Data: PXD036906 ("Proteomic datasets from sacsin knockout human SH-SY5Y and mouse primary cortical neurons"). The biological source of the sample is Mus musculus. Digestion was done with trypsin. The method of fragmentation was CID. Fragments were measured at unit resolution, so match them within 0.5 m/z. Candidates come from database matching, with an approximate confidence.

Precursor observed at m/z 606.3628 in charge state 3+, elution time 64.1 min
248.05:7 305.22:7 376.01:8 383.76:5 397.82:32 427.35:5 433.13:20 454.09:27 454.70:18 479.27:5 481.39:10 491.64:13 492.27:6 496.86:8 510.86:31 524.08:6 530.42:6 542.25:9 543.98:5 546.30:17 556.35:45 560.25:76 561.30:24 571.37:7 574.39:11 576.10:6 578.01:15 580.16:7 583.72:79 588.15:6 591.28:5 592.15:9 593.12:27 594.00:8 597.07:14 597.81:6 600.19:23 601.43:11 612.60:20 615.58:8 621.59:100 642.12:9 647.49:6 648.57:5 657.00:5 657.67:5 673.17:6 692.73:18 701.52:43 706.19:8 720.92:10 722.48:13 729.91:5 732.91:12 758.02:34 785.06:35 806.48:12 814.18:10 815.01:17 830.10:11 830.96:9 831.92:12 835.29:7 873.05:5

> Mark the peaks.
b5++ 427.35 | y2 433.13 | b2-H2O 481.39 | b7++ 556.35 | b4-H2O 722.48

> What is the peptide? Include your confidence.
(tmt)-RLQLIEELC(cam)GK(tmt)
Conf.: 95%